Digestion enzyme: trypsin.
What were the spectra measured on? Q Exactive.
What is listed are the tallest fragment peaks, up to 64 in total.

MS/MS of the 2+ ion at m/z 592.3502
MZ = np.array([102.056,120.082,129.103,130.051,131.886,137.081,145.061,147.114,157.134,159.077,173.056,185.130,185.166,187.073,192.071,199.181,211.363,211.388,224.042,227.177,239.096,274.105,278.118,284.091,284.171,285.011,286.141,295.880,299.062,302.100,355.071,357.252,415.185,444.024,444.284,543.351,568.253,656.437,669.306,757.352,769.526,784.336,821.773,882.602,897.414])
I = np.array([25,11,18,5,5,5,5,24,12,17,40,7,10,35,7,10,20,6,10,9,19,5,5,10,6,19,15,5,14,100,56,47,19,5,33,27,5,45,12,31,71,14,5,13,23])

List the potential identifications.
DGEILIVSPIK
Confidence: 99%

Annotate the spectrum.
imm E: 102.056
y1-H2O: 129.103
a2: 145.061
y1: 147.114
int(GE-CO): 159.077
b2: 173.056
int(GE): 187.073
int(IL-CO): 199.181
int(IL): 227.177
a3: 274.105
b3-H2O: 284.091
b3: 302.100
y3: 357.252
b4: 415.185
y4: 444.284
y5: 543.351
y6: 656.437
y7: 769.526
y8: 882.602

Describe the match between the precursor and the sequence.
Calculated m/z 592.3503 implies an error of -0.1 ppm.

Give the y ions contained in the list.
y1, y3, y4, y5, y6, y7 and y8.

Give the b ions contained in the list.
b2, b3 and b4.